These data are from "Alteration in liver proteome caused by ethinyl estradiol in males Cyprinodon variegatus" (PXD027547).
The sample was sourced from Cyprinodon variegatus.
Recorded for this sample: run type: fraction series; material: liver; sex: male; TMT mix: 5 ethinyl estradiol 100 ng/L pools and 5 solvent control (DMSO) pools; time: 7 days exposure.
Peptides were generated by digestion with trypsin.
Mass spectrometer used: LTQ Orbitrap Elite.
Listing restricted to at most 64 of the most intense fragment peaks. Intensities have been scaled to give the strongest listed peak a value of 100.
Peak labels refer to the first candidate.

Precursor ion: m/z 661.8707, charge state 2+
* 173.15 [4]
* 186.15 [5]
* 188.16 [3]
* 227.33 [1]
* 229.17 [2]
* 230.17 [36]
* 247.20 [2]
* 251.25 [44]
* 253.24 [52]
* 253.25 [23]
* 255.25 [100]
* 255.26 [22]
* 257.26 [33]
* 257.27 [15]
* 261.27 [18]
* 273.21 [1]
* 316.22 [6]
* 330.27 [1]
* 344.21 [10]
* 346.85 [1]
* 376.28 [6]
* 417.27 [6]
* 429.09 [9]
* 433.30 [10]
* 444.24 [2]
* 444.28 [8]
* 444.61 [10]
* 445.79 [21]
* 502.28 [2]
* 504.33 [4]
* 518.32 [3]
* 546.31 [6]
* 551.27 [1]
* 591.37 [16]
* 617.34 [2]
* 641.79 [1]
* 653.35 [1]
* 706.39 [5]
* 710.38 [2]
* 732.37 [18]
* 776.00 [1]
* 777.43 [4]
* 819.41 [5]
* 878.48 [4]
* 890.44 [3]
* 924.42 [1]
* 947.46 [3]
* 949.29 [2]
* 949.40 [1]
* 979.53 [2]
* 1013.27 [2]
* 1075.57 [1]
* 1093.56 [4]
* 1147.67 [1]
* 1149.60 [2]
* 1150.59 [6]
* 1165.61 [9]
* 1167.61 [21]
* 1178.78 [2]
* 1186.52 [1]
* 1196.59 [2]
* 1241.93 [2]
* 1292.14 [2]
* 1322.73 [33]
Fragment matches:
230.17	intact tag
316.22	a(1)
344.21	b(1)
376.28	y(1)
417.27	a(2)
433.30	y(2)
504.33	y(3)
518.32	a(3)
546.31	b(3)
591.37	y(4)
617.34	b(4)
653.35	precursor-NH3++
706.39	y(5)
732.37	b(5)
777.43	y(6)
819.41	b(6)
878.48	y(7)
890.44	b(7)
947.46	b(8)
979.53	y(8)
1322.73	precursor
What it could be:
1) [TMT6plex]-NTTADSAGK[TMT6plex] (confidence 0.99)
Formula: C49[13C]8H97N13[15N]2O20 | Calculated monoisotopic mass: 1321.7243 Da | Mass error: +1.9 ppm | Source protein: threonine--tRNA ligase (A0A3Q2CWQ3) | Residues: 36-44 | Neutral mass: 1321.727 Da | Residues whose order the peaks leave open: none